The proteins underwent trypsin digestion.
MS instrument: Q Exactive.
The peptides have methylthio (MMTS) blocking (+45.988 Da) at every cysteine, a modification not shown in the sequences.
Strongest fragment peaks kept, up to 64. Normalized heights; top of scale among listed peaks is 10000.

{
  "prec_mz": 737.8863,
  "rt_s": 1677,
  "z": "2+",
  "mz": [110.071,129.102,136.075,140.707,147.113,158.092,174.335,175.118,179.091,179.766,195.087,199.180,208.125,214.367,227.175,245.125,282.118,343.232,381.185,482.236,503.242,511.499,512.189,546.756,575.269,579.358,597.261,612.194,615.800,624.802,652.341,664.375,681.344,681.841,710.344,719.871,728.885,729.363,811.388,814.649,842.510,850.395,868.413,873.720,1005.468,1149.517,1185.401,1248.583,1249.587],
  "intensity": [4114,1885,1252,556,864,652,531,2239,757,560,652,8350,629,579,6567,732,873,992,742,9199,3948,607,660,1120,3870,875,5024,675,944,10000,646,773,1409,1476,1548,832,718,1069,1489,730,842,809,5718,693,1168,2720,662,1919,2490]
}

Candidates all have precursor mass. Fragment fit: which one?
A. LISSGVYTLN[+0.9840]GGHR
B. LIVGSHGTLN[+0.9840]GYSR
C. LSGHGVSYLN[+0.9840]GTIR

Answer B: LIVGSHGTLN[+0.9840]GYSR. The b and y ion matches total 5 for A, 16 for B and 2 for C.

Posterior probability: 99%
Fragment assignments: 175.118 (y(1)), 482.236 (y(4)), 597.261 (y(5)), 710.344 (y(6)), 811.388 (y(7)), 868.413 (y(8)), 1005.468 (y(9)), 503.242 (y(9)++), 546.756 (y(10)++), 1149.517 (y(11)), 575.269 (y(11)++), 1248.583 (y(12)), 624.802 (y(12)++), 681.344 (y(13)++), 227.175 (b(2)), 664.375 (b(7)), 158.092 (y(1)-NH3), 245.125 (y(2)-NH3), 850.395 (y(8)-H2O), 615.800 (y(12)-H2O++), 199.180 (a(2)), 728.885 (precursor-H2O++), 729.363 (precursor-NH3++), 195.087 (int. HG), 282.118 (int. GSH), 381.185 (int. VGSH), 110.071 (imm H), 136.075 (imm Y), 681.841 (y(13)++ M+1), 1249.587 (y(12) M+1)